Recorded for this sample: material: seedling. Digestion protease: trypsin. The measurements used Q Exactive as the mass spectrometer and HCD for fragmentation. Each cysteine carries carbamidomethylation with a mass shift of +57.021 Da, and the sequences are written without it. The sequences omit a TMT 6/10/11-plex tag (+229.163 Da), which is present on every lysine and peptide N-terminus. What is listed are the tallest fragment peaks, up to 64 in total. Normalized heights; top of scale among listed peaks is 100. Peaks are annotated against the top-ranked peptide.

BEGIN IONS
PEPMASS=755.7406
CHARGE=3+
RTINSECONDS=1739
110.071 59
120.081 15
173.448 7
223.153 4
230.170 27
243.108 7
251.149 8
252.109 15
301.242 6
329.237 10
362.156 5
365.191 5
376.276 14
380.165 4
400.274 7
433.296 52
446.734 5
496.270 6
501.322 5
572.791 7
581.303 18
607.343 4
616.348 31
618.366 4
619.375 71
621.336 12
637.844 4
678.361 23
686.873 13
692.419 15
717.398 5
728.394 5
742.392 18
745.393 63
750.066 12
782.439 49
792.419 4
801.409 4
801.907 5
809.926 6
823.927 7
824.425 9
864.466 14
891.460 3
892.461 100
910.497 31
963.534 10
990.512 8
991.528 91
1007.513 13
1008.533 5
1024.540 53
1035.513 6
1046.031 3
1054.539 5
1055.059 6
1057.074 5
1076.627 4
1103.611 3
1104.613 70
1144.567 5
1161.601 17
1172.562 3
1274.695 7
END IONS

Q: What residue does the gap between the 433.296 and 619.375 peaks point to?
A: With a residue mass of 186.079, tryptophan (W) matches the gap of 186.079.

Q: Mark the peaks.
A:
y1 +K	376.276
y2 +G	433.296
y3 +W	619.375
y4 +Y	782.439
y5 +Q	910.497
y6 +N	1024.540
y7 +H	1161.601
y7(2+)	581.303
y8(2+) +L	637.844
b1 +V	329.237
b2 +A	400.274
b3 +T	501.322
b4 +D	616.348
b5 +E	745.393
b6 +F	892.461
b7 +V	991.528
b8 +L	1104.613
b9(2+) +H	621.336
b10(2+) +N	678.361
b11(2+) +Q	742.392
b12(2+) +Y	823.927
y6-17	1007.513
y7-17	1144.567
y7-17(2+)	572.791
a1	301.242
a5	717.398
a6	864.466
a7	963.534
parent-17(3+)	750.066
internal-LH-28	223.153
internal-NQ	243.108
internal-LH	251.149
internal-HN	252.109
internal-LHN	365.191
internal-HNQ	380.165
imm. H	110.071
imm. F	120.081
intact tag	230.170
b12(2+) iso1	824.425

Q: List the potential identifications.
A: VATDEFVLHNQYWGK [secure, 99%]

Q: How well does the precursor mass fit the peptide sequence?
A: Theoretical m/z = 755.7405, thus error = +0.2 ppm.